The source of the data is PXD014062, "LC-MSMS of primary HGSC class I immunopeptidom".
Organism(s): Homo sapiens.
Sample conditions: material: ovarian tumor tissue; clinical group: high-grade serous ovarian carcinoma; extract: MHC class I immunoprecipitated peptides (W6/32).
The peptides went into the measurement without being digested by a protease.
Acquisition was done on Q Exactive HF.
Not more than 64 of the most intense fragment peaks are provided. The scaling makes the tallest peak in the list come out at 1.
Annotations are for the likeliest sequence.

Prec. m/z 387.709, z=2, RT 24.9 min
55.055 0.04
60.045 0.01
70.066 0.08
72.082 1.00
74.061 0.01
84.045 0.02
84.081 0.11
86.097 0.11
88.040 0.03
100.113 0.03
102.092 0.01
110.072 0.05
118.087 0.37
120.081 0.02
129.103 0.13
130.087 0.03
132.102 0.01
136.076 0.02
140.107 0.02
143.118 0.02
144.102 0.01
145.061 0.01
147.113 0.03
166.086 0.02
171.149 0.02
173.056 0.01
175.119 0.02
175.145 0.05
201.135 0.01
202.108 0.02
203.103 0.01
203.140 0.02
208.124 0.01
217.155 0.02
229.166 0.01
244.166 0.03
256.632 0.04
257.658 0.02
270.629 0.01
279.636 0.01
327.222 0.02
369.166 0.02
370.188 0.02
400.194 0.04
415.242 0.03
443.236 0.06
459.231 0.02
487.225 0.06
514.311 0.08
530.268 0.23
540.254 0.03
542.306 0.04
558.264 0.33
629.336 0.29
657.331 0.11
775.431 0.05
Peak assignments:
118.09	y(1) +V
217.16	y(2) +V
173.06	b(2) +DG
400.19	b(4) +AR
487.23	b(5) +S
558.26	b(6) +A
279.64	b(6)++
657.33	b(7) +V
540.25	b(6)-H2O
270.63	b(6)-H2O++
88.04	a(1)
145.06	a(2)
459.23	a(5)
530.27	a(6)
629.34	a(7)
60.05	imm. S
72.08	imm. V
Peptide: DGARSAVV
Assignment confidence: good, 90%
Lower-ranked matches: RDQSAVV (speculative, 10%)
Formula: C31H55N11O12; Theoretical neutral mass: 773.4032 Da; Bond coverage: 5 of 7; Protein's organism: Homo sapiens; Neutral mass: 773.403 Da; Order taken from the database: D1-G2, A3-R4